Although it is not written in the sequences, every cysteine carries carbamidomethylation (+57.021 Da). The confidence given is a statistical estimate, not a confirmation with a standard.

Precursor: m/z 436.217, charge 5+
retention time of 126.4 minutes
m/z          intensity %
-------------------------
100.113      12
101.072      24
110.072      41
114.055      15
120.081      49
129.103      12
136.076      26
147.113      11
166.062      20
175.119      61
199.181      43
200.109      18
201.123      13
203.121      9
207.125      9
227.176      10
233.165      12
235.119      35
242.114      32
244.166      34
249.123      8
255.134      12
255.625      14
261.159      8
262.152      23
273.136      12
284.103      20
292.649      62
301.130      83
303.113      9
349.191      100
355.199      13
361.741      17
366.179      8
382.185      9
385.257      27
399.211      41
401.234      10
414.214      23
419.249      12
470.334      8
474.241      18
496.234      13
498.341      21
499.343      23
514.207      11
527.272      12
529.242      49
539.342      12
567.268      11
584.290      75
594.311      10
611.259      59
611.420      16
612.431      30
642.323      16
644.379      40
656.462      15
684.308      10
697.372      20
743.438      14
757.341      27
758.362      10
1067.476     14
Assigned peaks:
- y1, 175.119
- y2, 262.152
- y3, 399.211
- y3^2, 200.109
- y4, 527.272
- y5, 584.290
- y5^2, 292.649
- y6, 697.372
- y6^2, 349.191
- y12^3, 474.241
- b2, 301.130
- b3, 414.214
- b4, 529.242
- b5, 642.323
- b8^2, 496.234
- b11^2, 684.308
- y3-17, 382.185
- y4-18^2, 255.134
- y4-17^2, 255.625
- y5-17, 567.268
- a2, 273.136
- int IL-28, 199.181
- int PH-28, 207.125
- int IL, 227.176
- int PH, 235.119
- int HID, 366.179
- int HFND, 514.207
- int PHFND, 611.259
- immonium Q, 101.072
- immonium H, 110.072
- immonium F, 120.081
- immonium Y, 136.076
Assignment: YHIDLDPHFNDILGQHSR, 0.99
Elemental formula: C97H141N29O29; Intensity explained: 65%; Bond coverage: 13 of 17; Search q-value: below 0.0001; Taxon: Homo sapiens; Observed mass: 2176.049 Da

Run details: Taxonomy: Homo sapiens. Digestion of the proteins employed trypsin. Acquisition: HCD on Q Exactive HF.